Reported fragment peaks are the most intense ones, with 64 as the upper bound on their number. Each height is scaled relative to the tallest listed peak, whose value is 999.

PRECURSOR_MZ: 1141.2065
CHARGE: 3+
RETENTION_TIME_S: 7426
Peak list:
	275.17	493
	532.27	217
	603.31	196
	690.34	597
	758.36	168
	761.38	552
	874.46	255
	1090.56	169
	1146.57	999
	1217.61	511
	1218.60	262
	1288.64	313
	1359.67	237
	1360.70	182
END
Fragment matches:
ion	m/z
y3 +AGK	275.17
y5 +QE	532.27
y6 +A	603.31
y7 +S	690.34
y8 +A	761.38
y9 +L	874.46
y12 +GSQ	1146.57
y13 +A	1217.61
y14 +A	1288.64
y15 +A	1359.67
b9	758.36
Potential peptides:
- AAVTDATGAASSAAADAM[Oxidation]AAATGAAAAAGSQLASAQEAGK, very likely, 90%
Molecular formula: C137H229N43O57S
Calculated mass: 3420.6063 Da
Bonds covered: 11 of 39
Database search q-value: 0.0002
Protein: Uncharacterized protein (CHLRE_06g263250v5, A0A2K3DMT2)
Organism: Chlamydomonas reinhardtii
Measured neutral mass: 3420.598 Da
Stretches of unproven order: A1-A9, A10-A25, G29-Q31, Q36-E37, A38-K40

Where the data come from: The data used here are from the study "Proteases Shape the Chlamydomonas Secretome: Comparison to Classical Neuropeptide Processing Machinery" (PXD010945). Sample species: Chlamydomonas reinhardtii. Experimental condition: material: soluble secretome of mating gametes; extract: SDS-PAGE gel slice, tryptic digest. Cleavage enzyme: trypsin. The instrument in this experiment was Orbitrap Fusion.